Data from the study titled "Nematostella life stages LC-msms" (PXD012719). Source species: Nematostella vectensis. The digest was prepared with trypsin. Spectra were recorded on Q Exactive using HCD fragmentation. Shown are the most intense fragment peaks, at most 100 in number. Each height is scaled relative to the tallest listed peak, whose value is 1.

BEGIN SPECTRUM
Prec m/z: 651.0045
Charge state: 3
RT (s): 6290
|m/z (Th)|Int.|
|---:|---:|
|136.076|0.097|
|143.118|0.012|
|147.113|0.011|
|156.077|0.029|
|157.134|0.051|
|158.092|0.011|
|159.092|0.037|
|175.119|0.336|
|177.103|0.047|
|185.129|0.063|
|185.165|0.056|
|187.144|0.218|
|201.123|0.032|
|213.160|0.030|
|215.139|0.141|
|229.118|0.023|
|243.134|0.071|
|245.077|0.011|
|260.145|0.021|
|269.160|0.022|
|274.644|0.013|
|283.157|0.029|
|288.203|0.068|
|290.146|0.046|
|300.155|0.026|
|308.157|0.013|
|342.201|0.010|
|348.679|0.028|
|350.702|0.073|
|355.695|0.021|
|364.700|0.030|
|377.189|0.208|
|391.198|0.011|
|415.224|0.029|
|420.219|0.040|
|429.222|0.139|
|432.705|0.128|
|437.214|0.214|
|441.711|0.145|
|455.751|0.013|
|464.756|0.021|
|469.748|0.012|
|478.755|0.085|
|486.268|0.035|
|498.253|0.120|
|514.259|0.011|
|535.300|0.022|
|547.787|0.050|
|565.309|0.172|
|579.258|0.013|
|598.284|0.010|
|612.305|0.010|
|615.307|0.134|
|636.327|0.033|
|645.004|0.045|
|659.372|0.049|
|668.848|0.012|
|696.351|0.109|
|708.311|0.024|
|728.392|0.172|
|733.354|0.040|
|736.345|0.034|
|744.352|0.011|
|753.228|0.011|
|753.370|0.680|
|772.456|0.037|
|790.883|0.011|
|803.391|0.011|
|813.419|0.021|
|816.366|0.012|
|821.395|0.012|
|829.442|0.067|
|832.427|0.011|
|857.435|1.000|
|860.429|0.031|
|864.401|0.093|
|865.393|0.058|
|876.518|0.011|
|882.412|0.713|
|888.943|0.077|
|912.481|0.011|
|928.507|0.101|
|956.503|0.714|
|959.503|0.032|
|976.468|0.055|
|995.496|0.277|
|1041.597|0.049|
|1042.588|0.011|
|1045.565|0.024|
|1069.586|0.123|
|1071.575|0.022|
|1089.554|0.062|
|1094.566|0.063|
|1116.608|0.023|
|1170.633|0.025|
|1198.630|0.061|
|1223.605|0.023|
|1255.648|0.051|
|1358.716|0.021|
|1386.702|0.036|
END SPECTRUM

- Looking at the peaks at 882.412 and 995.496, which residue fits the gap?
  The step is 113.084; leucine or isoleucine (L/I) has residue mass 113.084 and matches it.

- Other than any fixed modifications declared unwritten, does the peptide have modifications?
  Nope.

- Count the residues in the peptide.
  Residues: 16.

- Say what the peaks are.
  y1-NH3 158.092, y1 175.119, int(VI-CO) 185.165, a2 187.144, int(EV-CO) 201.123, int(VI) 213.160, b2 215.139, int(EV) 229.118, int(EL) 243.134, int(DE) 245.077, y4-NH3²⁺ 274.644, y4²⁺ 283.157, y2 290.146, int(IEG) 300.155, b5²⁺ 308.157, int(LEV) 342.201, y5²⁺ 348.679, b6-H2O²⁺ 355.695, b6²⁺ 364.700, y6²⁺ 377.189, int(KFD) 391.198, b7-H2O²⁺ 420.219, b7²⁺ 429.222, y7-H2O²⁺ 432.705, y3 437.214, y7²⁺ 441.711, b8-H2O²⁺ 469.748, b8²⁺ 478.755, b4 486.268, y8²⁺ 498.253, int(LRDE) 514.259, b9²⁺ 535.300, y9²⁺ 547.787, y4 565.309, b5-NH3 598.284, y10²⁺ 612.305, b5 615.307, p-H2O³⁺ 645.004, y11²⁺ 668.848, y5 696.351, b6 728.392, y6-NH3 736.345, y6 753.370, y13²⁺ 790.883, a7 829.442, b7 857.435, y14-NH3²⁺ 860.429, y7-H2O 864.401, y7-NH3 865.393, y7 882.412, b15²⁺ 888.943, a8 928.507, b8 956.503, y8 995.496, a9 1041.597, b9 1069.586, y9 1094.566, a10 1170.633, b10 1198.630, y10 1223.605, b11 1255.648, b12 1386.702

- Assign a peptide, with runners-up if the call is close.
  1. TLRDELEVIEGMKFDR [firm]